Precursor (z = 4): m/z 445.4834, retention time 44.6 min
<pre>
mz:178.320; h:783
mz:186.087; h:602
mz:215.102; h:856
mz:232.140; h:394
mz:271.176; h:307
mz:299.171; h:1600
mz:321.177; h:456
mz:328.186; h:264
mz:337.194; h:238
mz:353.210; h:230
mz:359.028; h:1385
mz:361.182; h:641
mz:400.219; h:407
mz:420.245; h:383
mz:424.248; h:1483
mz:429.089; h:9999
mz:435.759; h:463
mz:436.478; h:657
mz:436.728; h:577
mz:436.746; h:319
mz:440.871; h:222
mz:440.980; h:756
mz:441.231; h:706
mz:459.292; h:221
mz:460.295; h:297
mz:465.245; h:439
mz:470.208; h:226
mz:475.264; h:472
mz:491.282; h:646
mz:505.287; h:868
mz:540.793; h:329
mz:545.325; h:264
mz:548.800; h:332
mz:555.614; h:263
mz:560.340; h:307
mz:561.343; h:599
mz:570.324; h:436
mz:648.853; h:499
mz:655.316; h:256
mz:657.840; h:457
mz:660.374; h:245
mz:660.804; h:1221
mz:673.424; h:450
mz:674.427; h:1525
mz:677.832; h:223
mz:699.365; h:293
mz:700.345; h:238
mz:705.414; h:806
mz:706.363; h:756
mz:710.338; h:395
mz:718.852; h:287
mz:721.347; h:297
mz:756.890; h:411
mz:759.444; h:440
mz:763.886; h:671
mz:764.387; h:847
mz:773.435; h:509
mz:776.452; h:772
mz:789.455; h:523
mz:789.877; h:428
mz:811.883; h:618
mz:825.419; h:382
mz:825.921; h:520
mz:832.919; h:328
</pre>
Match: VHEVMSSPVITVDTHK, probability 99%
Theoretical neutral mass: 1777.9033 Da
Matched intensity: 20%
Bonds covered: 9 of 15
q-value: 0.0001
Residues the ladder does not order: V1-H2, M5-S6, P8-V12
Annotated peaks: 337.19 (y9 3+), 440.98 (p-H2O 4+), 441.23 (p-NH3 4+), 465.25 (b4), 505.29 (y9 2+), 540.79 (z10 2+), 548.80 (y10 2+), 648.85 (c12 2+), 657.84 (y12 2+), 699.37 (z13 2+), 700.35 (c6), 706.36 (c13 2+), 756.89 (c14 2+), 763.89 (z14 2+), 764.39 (z14 2+ isotope), 825.42 (c15 2+), 825.92 (c15 2+ isotope)
Looks chimeric with: VDITGVGVK, charge 2, m/z 444.26; its peaks: 215.10 (b2), 328.19 (b3), 459.29 (y5), 560.34 (y6), 673.42 (y7)

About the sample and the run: Sample details: organism: Homo sapiens; method: Orbitrap Fusion Lumos, trypsin digest, EThcD. The proteins were cleaved with trypsin. The technique used to fragment the peptides was EThcD.